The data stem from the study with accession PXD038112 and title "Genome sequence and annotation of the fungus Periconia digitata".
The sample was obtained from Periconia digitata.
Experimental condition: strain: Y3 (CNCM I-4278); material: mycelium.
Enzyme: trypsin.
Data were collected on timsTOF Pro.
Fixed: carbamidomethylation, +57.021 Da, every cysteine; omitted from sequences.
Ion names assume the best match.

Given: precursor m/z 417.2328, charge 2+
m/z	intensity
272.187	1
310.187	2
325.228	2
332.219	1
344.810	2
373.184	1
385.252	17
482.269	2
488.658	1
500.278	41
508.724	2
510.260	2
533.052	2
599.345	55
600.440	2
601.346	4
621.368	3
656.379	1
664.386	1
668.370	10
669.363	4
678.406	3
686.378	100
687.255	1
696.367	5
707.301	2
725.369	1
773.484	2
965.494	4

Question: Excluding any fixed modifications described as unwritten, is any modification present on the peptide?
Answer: The answer is no.

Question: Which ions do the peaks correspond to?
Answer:
m/z 385.252: y3
m/z 500.278: y4
m/z 599.345: y5
m/z 686.378: y6
m/z 482.269: y4-H2O
m/z 668.370: y6-H2O
m/z 669.363: y6-NH3

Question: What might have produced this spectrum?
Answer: FSVDLPR
Match confidence: 90%

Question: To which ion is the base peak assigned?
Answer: Assignment for m/z 686.378: y6, i.e. the last 6 residues (SVDLPR), charge 1+.

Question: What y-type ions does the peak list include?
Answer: y3, y4, y5 and y6.